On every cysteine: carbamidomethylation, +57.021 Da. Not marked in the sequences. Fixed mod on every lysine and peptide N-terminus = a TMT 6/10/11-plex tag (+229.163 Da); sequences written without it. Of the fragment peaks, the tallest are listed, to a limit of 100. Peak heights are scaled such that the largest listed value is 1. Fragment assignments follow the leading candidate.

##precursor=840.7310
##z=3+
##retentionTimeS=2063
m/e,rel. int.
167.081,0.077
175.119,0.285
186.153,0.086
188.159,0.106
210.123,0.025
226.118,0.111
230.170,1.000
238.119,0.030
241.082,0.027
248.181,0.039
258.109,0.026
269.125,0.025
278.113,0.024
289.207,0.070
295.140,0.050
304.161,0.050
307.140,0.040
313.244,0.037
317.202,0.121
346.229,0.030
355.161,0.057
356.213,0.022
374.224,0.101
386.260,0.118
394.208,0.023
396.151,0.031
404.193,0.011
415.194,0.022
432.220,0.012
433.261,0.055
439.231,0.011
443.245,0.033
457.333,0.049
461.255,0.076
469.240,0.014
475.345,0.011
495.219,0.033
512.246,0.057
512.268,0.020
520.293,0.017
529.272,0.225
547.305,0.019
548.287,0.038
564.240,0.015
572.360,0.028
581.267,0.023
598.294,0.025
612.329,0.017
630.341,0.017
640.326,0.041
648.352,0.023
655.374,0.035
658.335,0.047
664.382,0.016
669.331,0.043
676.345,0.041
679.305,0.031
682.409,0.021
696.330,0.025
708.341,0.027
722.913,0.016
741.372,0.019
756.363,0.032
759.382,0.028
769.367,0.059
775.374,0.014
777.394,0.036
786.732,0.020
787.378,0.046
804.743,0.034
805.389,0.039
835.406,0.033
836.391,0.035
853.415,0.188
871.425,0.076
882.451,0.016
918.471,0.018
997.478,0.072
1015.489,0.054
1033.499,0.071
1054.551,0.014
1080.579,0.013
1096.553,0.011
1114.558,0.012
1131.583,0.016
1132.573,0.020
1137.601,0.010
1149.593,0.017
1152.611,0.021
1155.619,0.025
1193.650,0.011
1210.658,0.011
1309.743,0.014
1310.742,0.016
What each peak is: 175.119 (y1) | 304.161 (y2) | 432.220 (y3) | 529.272 (y4) | 317.202 (b1) | 374.224 (b2) | 461.255 (b3) | 415.194 (y3-NH3) | 512.246 (y4-NH3) | 598.294 (y5-H3PO4) | 669.331 (y6-H3PO4) | 756.363 (y7-H3PO4) | 853.415 (y8-H3PO4) | 1309.743 (y10-H3PO4) | 655.374 (y10-H3PO4(2+)) | 356.213 (b2-H2O) | 443.245 (b3-H2O) | 658.335 (b5-H3PO4) | 787.378 (b6-H3PO4) | 1015.489 (b8-H3PO4) | 1114.558 (b9-H3PO4) | 289.207 (a1) | 346.229 (a2) | 433.261 (a3) | 355.161 (PQE internal) | 572.360 (DVK internal) | 230.170 (cleaved tag) | 1310.742 (y10-H3PO4 M+1)
ID: SGSS(+79.97)QELDVKPSAS(+79.97)PQER
Est. probability: 0.50
Other candidates: SGSSQELDVKPS(+79.97)AS(+79.97)PQER (confidence 0.45)
Localization is not certain.
Protein match: Serine/arginine repetitive matrix protein 2 (SRRM2, Q9UQ35)
Position in protein: 1539-1556
Taxon: Homo sapiens

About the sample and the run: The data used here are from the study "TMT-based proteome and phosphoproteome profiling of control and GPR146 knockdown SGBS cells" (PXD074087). Sample origin: Homo sapiens. The study asks how the orphan receptor GPR146 shapes protein abundance and phosphorylation signalling in human SGBS preadipocytes. Control and GPR146 knockdown cells (three replicates each) were multiplexed with TMT6plex and analysed as total proteome input and as TiO2-enriched phosphopeptides, each fractionated by high-pH reversed phase. Protease for the digest: trypsin. The fragmentation method was HCD, and the measurements were made on Orbitrap Fusion Lumos.